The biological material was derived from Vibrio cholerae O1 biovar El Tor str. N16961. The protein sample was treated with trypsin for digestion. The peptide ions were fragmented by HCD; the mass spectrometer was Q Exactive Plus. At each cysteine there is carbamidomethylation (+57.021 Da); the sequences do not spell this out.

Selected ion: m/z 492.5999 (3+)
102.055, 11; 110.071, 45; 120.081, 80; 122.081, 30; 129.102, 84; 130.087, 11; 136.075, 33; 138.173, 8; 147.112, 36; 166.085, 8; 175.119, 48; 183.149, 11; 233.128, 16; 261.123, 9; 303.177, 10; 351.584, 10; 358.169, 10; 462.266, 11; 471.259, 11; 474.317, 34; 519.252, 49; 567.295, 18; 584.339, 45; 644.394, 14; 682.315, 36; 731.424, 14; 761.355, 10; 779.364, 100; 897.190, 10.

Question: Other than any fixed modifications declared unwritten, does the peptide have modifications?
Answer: No, nothing to report.

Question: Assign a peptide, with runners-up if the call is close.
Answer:
1) NKDLLIPYSEQR - 0.99

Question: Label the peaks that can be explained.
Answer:
* 175.119 = y(1)
* 303.177 = y(2)
* 519.252 = y(4)
* 682.315 = y(5)
* 779.364 = y(6)
* 358.169 = b(3)
* 471.259 = b(4)
* 584.339 = b(5)
* 761.355 = y(6)-H2O
* 233.128 = int(PY-CO)
* 261.123 = int(PY)
* 102.055 = imm(E)
* 136.075 = imm(Y)

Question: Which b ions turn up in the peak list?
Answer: b3, b4 and b5.

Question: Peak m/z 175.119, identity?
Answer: Identity of m/z 175.119: y(1) - the last residue (R), charge 1+.

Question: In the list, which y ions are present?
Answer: y1, y2, y4, y5 and y6.

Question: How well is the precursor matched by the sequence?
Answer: We calculate m/z 492.5999, so the error is -0.1 ppm.